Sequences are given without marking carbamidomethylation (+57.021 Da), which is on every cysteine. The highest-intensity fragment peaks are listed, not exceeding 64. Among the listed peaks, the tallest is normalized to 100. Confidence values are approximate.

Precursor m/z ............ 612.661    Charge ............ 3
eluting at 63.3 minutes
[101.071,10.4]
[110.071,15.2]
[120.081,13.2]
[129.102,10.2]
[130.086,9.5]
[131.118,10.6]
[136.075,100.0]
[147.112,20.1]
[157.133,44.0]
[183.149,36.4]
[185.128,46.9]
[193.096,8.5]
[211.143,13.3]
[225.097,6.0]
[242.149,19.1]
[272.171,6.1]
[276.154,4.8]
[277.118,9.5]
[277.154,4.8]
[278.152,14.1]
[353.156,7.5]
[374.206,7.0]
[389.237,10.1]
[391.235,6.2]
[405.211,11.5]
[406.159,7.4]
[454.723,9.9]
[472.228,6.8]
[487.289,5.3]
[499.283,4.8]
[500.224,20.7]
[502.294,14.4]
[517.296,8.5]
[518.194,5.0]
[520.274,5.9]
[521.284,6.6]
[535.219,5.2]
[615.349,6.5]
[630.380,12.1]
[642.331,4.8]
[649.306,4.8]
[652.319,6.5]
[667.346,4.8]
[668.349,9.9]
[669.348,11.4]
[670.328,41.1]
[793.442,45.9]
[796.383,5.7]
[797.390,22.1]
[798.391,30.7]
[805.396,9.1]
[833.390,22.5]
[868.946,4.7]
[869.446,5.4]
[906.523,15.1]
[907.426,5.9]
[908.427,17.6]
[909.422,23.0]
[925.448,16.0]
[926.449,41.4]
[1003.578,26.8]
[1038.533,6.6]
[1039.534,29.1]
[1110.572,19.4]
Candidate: HSQFIGYPIYLQLEK
P(correct): 0.99
PTMs: none | Calculated monoisotopic mass: 1834.9618 Da | Matched intensity: 55% | Backbone bonds with an ion: 12 of 14 | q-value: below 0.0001 | Source protein: Heat shock protein HSP 90-alpha-like (LOC116301725, A0A6P8IJR4) | Precursor neutral mass: 1834.961 Da
Annotated peaks: y1 at 147.11, y2 at 276.15, y3 at 389.24, y4 at 517.30, y5 at 630.38, y6 at 793.44, y7 at 906.52, y8 at 1003.58, y8++ at 502.29, b2 at 225.10, b3 at 353.16, b4 at 500.22, b6 at 670.33, b7 at 833.39, y1-H2O at 129.10, y1-NH3 at 130.09, y4-H2O at 499.28, b6-H2O at 652.32, a4 at 472.23, a6 at 642.33, a7 at 805.40, internal PI-CO at 183.15, internal PI at 211.14, internal LQ at 242.15, internal IY at 277.15, internal YPI at 374.21, internal YLQ at 405.21, internal PIYL at 487.29, internal PIYLQ at 615.35, Q immonium at 101.07, H immonium at 110.07, F immonium at 120.08, Y immonium at 136.08

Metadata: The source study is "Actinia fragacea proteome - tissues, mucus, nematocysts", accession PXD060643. Sample from Actinia fragacea. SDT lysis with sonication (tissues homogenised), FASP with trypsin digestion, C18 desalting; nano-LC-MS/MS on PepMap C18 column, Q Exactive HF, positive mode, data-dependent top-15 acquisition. Sample conditions: material: nematocysts; extract: SDT buffer protein extract, trypsin digest. Digestion enzyme: trypsin. Data acquired on Q Exactive HF.